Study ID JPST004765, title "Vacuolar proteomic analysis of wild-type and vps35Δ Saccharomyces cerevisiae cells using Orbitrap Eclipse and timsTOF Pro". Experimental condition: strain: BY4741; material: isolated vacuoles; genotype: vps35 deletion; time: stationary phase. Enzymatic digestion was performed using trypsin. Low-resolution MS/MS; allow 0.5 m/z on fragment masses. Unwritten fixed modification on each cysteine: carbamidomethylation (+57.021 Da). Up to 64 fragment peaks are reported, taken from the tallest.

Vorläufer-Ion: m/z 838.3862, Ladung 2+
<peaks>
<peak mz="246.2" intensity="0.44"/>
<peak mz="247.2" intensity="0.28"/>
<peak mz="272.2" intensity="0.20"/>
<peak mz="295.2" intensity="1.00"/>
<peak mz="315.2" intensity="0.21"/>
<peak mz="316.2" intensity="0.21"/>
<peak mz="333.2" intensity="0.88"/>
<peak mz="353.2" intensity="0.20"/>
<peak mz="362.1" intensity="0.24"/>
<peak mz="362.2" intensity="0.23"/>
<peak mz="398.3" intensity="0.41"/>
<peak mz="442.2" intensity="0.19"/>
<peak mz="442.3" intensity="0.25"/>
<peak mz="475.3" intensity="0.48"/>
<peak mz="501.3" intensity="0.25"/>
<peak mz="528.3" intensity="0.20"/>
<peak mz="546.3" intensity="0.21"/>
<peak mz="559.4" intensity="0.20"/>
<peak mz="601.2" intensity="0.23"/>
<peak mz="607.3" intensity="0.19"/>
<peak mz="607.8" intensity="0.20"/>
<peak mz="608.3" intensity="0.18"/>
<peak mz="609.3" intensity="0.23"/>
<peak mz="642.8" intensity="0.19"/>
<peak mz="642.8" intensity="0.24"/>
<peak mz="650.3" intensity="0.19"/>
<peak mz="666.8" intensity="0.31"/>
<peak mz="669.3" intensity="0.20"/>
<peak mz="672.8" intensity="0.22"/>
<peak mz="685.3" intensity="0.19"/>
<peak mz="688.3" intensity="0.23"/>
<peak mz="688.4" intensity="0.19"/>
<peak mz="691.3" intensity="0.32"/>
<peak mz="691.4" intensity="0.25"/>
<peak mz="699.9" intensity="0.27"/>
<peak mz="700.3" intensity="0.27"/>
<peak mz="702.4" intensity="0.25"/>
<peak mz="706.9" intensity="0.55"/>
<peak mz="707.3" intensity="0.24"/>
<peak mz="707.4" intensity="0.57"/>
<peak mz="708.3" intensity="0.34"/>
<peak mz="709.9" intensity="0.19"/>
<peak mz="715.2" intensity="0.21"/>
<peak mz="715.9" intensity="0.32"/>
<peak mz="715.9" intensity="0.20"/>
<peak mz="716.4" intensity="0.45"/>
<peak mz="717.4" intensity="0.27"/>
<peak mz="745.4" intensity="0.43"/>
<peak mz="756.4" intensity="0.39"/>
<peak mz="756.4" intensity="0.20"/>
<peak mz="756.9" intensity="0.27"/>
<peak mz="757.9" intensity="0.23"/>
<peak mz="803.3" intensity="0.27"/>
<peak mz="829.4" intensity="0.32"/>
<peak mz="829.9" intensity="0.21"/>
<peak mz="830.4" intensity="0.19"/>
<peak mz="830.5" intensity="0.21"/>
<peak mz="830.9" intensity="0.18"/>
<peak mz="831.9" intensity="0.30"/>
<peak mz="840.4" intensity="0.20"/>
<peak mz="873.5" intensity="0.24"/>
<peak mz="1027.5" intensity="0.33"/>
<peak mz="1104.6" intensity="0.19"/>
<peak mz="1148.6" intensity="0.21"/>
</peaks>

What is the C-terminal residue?
Glutamine, i.e. Q.

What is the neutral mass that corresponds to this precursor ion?
1674.758 Da. Working: subtract the proton mass 1.00728 from the m/z, then multiply by 2.

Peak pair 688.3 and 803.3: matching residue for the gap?
gap=115.0; residue=aspartate (D); residue mass=115.0

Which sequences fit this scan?
FFFMDDKPSDISVQ (strong)

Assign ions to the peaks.
y2 = 246.2, b2 = 295.2, y3-H2O = 315.2, y3-NH3 = 316.2, y3 = 333.2, b3 = 442.3, b5 = 688.3, y12^2 = 691.3, b12^2 = 715.9, y7 = 745.4, b6 = 803.3, parent-H2O^2 = 829.4, y8 = 873.5

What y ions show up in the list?
y2, y3, y7, y8 and y12.

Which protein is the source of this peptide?
Endoplasmic reticulum transmembrane helix translocase (SPF1, P39986), residues 1195 to 1208.

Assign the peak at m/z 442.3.
The ion b3 gives the peak at m/z 442.3; it corresponds to the first 3 residues (FFF), charge 1+.